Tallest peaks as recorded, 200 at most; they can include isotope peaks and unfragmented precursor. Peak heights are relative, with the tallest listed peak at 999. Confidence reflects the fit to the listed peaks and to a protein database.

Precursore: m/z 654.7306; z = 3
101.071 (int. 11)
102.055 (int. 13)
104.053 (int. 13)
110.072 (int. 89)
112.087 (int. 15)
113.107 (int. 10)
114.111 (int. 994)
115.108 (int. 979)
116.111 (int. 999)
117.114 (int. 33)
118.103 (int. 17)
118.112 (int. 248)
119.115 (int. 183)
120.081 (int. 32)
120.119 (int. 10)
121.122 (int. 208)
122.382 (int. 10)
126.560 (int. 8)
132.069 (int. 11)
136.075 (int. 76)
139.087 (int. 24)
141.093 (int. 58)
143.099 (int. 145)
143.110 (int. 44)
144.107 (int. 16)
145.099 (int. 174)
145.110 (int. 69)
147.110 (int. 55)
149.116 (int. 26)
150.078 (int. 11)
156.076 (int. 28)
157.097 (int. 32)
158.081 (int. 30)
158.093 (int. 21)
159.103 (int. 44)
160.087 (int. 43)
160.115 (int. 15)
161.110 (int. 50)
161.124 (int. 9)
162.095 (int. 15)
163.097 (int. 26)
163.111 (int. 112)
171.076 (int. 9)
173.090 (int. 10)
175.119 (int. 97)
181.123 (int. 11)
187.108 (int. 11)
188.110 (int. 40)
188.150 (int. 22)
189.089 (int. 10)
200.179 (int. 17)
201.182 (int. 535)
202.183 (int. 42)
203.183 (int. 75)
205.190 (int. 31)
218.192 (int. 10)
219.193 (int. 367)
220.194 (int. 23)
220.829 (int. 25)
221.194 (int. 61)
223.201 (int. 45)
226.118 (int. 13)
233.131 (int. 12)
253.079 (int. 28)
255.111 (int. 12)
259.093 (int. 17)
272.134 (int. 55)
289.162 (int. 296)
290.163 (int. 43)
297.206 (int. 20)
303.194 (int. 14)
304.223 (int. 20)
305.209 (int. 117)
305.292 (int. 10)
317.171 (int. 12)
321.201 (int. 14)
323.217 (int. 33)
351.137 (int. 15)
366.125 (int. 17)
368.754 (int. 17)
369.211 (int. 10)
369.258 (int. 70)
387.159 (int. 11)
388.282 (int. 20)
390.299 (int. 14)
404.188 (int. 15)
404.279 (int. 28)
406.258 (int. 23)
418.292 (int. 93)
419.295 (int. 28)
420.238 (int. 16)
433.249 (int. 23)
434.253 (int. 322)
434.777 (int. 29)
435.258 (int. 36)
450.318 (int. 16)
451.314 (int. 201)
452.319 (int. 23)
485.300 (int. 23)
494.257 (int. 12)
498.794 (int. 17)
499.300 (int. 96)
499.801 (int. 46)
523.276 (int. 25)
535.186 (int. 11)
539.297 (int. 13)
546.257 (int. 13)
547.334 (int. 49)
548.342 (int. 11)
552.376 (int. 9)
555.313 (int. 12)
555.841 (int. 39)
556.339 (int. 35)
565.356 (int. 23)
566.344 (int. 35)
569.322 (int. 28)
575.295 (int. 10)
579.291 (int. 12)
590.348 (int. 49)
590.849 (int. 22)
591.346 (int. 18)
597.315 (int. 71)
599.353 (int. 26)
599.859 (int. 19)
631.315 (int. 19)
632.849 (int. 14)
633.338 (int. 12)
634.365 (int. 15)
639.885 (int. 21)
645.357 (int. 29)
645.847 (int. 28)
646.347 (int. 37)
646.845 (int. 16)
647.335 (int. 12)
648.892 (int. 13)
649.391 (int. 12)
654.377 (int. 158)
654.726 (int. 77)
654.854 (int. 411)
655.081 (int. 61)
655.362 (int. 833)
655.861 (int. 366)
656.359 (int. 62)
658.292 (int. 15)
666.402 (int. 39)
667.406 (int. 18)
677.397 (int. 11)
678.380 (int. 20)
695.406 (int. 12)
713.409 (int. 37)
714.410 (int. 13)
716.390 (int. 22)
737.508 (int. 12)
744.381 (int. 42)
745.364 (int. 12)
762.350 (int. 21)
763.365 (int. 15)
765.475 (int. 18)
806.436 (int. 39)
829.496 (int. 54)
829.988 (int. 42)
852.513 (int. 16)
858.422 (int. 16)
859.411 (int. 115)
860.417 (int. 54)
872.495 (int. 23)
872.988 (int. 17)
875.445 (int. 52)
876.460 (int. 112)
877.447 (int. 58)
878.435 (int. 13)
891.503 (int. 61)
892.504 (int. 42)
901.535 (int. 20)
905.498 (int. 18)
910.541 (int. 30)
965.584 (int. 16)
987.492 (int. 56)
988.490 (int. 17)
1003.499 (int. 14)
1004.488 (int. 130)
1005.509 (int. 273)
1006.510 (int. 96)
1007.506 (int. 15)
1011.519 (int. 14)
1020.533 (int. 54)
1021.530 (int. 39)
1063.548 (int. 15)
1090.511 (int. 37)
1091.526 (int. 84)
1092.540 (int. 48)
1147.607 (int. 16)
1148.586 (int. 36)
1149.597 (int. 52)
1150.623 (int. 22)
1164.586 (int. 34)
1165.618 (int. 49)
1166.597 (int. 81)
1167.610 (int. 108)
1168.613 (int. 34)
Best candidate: [+304.2054]-K[+304.2054]MEISVTNK[+304.2054] (prob. 90%)
Modified residues: an iTRAQ 8-plex tag on the N-terminus, an iTRAQ 8-plex tag on K1 and an iTRAQ 8-plex tag on K9 | Elemental formula: C65[13C]21H152N21[15N]3O24S | Monoisotopic mass: 1961.1748 Da | Explained intensity: 36% | Bonds covered: 8 of 8 | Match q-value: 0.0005 | Source protein: Ferritin 2 (C7M84_023351, A0A423U462) | Location: 10-18 | Taxon: Penaeus vannamei | Order taken from the database: none
Interpreted peaks:
451.314  y1 +K[+304.2054]
565.356  y2 +N
666.402  y3 +T
765.475  y4 +V
852.513  y5 +S
965.584  y6 +I
737.508  b1 +[+304.2054]-K[+304.2054]
369.258  b1++
434.777  b2++ +M
499.300  b3++ +E
555.841  b4++ +I
599.353  b5++ +S
648.892  b6++ +V
539.297  y7-NH3++
547.334  b4-NH3++
590.348  b5-H2O++
639.885  b6-H2O++
654.726  prec+++
102.055  imm E
104.053  imm M
305.209  tag ion
113.107  reporter ion
114.111  reporter ion
115.108  reporter ion
116.111  reporter ion
117.114  reporter ion
118.103  reporter ion
118.112  reporter ion
119.115  reporter ion
120.119  reporter ion
121.122  reporter ion
452.319  y1 isotope
499.801  b3++ isotope
556.339  b4++ isotope
590.849  b5-H2O++ isotope
591.346  b5-H2O++ 2nd isotope
599.859  b5++ isotope
649.391  b6++ isotope
667.406  y3 isotope

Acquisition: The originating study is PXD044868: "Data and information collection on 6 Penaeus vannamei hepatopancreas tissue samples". Sample source (organism): Penaeus vannamei. Experimental condition: material: hepatopancreas; treatment: white spot syndrome virus infection; time: 12 h post infection. Protein digestion was performed with trypsin. Data acquired on Q Exactive HF.